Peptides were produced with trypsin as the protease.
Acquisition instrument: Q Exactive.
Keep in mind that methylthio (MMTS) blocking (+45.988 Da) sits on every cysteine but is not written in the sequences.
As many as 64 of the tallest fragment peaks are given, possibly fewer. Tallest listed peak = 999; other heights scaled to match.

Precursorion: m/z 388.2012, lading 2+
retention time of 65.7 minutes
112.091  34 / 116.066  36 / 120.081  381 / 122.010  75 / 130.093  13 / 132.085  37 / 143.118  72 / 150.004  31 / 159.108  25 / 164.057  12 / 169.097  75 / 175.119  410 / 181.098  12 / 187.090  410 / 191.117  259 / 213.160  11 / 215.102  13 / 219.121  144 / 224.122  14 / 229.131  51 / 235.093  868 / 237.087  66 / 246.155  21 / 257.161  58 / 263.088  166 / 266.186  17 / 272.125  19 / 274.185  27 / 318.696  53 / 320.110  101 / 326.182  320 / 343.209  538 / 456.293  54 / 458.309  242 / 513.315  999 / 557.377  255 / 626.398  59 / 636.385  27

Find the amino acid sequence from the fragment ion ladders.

The precursor at m/z 388.2012, charge 2+, has a neutral mass of 774.388 Da.

Here is the y series, read from the C-terminus and starting from water plus a proton (19.018):
y1 175.119: +156.101 = R
y2 246.155: +71.036 = A
y3 343.209: +97.054 = P
y4 456.293: +113.084 = L/I
y5 513.315: +57.022 = G
y6 626.398: +113.083 = L/I
Gap between the last y ion and the whole peptide (MH+): 149.00 = C(+45.99)

b series (read from the N-terminus; start 1.007, a proton):
b2 263.088: +262.081 = a gap (could be C(+45.99) + L/I, or D + F, or D + M(+15.99), or M + M, in either order)
b3 320.110: +57.022 = G

The peptide comes out as CLGIPAR, calculated mass 774.388 Da. The ladders do not distinguish L from I.

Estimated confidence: 0.99
Ions assigned: 122.010 = a1+, 169.097 = int. PA, 175.119 = y1+, 229.131 = y2-NH3+, 235.093 = a2+, 246.155 = y2+, 257.161 = y5++, 263.088 = b2+, 320.110 = b3+, 326.182 = y3-NH3+, 343.209 = y3+, 456.293 = y4+, 513.315 = y5+, 626.398 = y6+